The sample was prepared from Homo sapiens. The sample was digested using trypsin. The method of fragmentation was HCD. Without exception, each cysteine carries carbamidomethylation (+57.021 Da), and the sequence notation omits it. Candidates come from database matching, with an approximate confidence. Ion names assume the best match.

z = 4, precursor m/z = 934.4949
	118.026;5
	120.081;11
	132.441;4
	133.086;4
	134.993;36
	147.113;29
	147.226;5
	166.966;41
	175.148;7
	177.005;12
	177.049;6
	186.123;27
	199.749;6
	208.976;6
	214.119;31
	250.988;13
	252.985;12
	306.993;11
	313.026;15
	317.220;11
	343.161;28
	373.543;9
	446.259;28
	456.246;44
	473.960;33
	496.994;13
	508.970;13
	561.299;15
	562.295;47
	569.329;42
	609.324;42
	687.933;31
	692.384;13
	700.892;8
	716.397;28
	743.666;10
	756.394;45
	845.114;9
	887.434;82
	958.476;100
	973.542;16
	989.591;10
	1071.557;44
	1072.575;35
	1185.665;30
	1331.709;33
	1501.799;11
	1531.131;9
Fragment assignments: 147.113 (y1) | 317.220 (y3) | 446.259 (y4) | 609.324 (y5) | 756.394 (y6) | 887.434 (y7) | 958.476 (y8) | 1071.557 (y9) | 1331.709 (y11) | 1501.799 (y13) | 214.119 (b2) | 343.161 (b3) | 456.246 (b4) | 569.329 (b5) | 716.397 (b6) | 973.542 (b9) | 186.123 (a2) | 120.081 (Imm-F)
Best candidate: NVELLFSGLVINTAGEMAGAFVAVFLLAMFYEGLK 99%
Mods: none
Monoisotopic mass: 3733.9504 Da
Precursor error: +0.0 ppm
Protein's organism: Homo sapiens